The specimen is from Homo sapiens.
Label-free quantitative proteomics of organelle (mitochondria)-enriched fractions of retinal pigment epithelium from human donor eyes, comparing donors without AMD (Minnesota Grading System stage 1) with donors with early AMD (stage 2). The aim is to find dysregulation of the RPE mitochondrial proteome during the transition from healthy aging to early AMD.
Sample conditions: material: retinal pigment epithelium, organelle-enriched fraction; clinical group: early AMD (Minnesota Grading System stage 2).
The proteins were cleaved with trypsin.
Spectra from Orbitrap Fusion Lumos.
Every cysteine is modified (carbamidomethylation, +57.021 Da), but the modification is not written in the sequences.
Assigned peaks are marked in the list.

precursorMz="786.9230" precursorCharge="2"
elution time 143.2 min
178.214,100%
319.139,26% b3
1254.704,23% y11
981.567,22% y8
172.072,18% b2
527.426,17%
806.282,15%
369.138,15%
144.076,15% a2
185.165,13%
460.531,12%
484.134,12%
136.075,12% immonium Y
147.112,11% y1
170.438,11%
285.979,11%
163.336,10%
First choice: NGFSSVLQFLGLYK
Certainty: fairly high, 85%
Calculated mass: 1571.8348 Da
Error: -2.1 ppm
Intensity explained: 37%
Cleavages seen: 4 of 13
Taxon: Homo sapiens
Precursor neutral mass: 1571.831 Da
Residues whose order the peaks leave open: N1-G2, S4-V6, L7-Y13